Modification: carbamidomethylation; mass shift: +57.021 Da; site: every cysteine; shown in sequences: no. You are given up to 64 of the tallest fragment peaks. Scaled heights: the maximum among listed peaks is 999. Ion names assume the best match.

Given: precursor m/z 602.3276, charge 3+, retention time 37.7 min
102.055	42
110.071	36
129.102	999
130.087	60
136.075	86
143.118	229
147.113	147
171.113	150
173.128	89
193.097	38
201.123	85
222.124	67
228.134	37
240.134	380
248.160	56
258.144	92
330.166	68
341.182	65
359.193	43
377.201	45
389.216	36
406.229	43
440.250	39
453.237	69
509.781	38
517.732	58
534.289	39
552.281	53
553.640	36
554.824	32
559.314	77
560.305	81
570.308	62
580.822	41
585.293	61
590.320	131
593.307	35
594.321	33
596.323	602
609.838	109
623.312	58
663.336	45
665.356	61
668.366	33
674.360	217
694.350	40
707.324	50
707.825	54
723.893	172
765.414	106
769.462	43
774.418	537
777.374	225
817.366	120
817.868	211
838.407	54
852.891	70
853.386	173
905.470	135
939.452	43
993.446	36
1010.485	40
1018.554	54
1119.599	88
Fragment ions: y1 at 147.11 | y2 at 248.16 | y4 at 406.23 | y5 at 534.29 | y6 at 663.34 | y7 at 777.37 | y8 at 905.47 | y8(2+) at 453.24 | y9 at 1018.55 | y9(2+) at 509.78 | y10 at 1119.60 | y10(2+) at 560.31 | y11(2+) at 609.84 | y12(2+) at 674.36 | y13(2+) at 723.89 | y14(2+) at 774.42 | y15(3+) at 559.31 | b2 at 258.14 | b3 at 359.19 | y1-H2O at 129.10 | y1-NH3 at 130.09 | y12-H2O(2+) at 665.36 | y14-H2O(2+) at 765.41 | b2-H2O at 240.13 | b3-H2O at 341.18 | b4-H2O at 440.25 | b6-H2O at 668.37 | a1 at 102.06 | precursor-H2O(3+) at 596.32 | TV-CO internal at 173.13 | TV internal at 201.12 | TVE internal at 330.17
Suggested sequence: EKTVEVTLKNEQGTTK
P(correct): 0.99
Modifications: none
Monoisotopic mass: 1803.9578 Da
Precursor error: +1.8 ppm
Backbone bonds with an ion: 14 of 15
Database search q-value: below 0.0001
Another precursor seems to contribute: VAGYCDKATGSAAYNQK/3 at m/z 601.95, with b2 at 171.11 | b3 at 228.13 | y3 at 389.22 | y4 at 552.28 | y5 at 623.31 | y6 at 694.35 | y8 at 838.41 | y9 at 939.45 | y10 at 1010.49

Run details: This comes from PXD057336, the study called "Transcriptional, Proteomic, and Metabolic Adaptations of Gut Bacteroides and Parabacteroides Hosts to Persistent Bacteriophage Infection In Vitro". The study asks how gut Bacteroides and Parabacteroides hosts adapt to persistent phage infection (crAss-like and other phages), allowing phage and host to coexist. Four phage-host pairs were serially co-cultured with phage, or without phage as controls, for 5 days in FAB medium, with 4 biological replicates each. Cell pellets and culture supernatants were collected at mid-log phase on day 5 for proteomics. Peptides were generated by digestion with trypsin. Fragmentation was carried out by HCD, with Orbitrap Exploris 480 as the instrument.